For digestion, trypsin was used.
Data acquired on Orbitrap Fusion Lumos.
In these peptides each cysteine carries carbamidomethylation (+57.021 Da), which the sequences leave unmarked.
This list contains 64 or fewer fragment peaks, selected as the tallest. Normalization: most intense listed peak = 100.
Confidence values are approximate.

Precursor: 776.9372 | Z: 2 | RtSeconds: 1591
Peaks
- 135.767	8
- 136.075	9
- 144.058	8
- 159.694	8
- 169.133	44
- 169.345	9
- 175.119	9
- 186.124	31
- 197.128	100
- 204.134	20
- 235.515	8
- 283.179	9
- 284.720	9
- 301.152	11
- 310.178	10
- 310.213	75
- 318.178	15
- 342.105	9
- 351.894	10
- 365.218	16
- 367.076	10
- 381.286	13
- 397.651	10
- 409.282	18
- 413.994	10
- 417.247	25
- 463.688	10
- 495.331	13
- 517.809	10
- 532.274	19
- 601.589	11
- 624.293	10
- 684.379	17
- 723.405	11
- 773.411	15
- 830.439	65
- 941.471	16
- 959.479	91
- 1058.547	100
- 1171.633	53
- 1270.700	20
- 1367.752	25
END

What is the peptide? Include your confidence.
GKPVIVEGGAIDVNGK
Estimated confidence: near certain

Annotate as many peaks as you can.
y2 at 204.134 | y3 at 318.178 | y4 at 417.247 | y5 at 532.274 | y8 at 773.411 | y9 at 830.439 | y10 at 959.479 | y11 at 1058.547 | y12 at 1171.633 | y13 at 1270.700 | y14 at 1367.752 | y14++ at 684.379 | b2 at 186.124 | b3 at 283.179 | b5 at 495.331 | y3-NH3 at 301.152 | y10-H2O at 941.471 | b4-NH3 at 365.218 | internal-PV-CO at 169.133 | internal-PV at 197.128 | internal-PVI at 310.213 | internal-PVIV at 409.282

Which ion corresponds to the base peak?
The peak at m/z 1058.547 is assigned to y11, which represents the last 11 residues (VEGGAIDVNGK), charge 1+.

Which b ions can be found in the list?
b2, b3 and b5.

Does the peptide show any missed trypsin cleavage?
Missed sites: 0.